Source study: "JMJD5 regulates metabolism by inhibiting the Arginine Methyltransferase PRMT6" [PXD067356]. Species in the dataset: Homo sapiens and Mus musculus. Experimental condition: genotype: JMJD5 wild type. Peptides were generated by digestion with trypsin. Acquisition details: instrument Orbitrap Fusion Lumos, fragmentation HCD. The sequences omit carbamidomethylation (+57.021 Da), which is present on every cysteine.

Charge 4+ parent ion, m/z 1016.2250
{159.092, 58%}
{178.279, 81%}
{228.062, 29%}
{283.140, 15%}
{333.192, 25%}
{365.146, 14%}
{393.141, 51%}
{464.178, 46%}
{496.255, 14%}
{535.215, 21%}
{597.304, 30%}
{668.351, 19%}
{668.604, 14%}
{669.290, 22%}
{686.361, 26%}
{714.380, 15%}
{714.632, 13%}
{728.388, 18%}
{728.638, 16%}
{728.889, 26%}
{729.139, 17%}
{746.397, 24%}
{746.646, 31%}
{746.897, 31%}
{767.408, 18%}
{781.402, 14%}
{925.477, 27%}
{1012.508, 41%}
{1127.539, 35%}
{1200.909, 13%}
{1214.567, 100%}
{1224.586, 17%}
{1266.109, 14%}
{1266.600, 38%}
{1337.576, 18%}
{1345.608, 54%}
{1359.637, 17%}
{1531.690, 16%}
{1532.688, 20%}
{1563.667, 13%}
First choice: (carb)-SDFAAATHPRAFYLSKPDETPNAWMSDSGTGLTYWK
Match probability: 0.40
Precursor neutral mass: 4060.871 Da
Assigned peaks:
{159.092, 58%} (imm. W)
{178.279, 81%} (none)
{228.062, 29%} (b2-H2O)
{283.140, 15%} (internal PNA)
{333.192, 25%} (y2)
{365.146, 14%} (a3)
{393.141, 51%} (b3)
{464.178, 46%} (b4)
{496.255, 14%} (y3)
{535.215, 21%} (b5)
{597.304, 30%} (y4)
{668.351, 19%} (none)
{668.604, 14%} (none)
{669.290, 22%} (none)
{686.361, 26%} (none)
{714.380, 15%} (none)
{714.632, 13%} (none)
{728.388, 18%} (none)
{728.638, 16%} (none)
{728.889, 26%} (none)
{729.139, 17%} (none)
{746.397, 24%} (none)
{746.646, 31%} (none)
{746.897, 31%} (none)
{767.408, 18%} (y6)
{781.402, 14%} (none)
{925.477, 27%} (y8)
{1012.508, 41%} (y9)
{1127.539, 35%} (y10)
{1200.909, 13%} (none)
{1214.567, 100%} (y11)
{1224.586, 17%} (none)
{1266.109, 14%} (b23^2+)
{1266.600, 38%} (none)
{1337.576, 18%} (none)
{1345.608, 54%} (y12)
{1359.637, 17%} (none)
{1531.690, 16%} (y13)
{1532.688, 20%} (y13 M+1)
{1563.667, 13%} (none)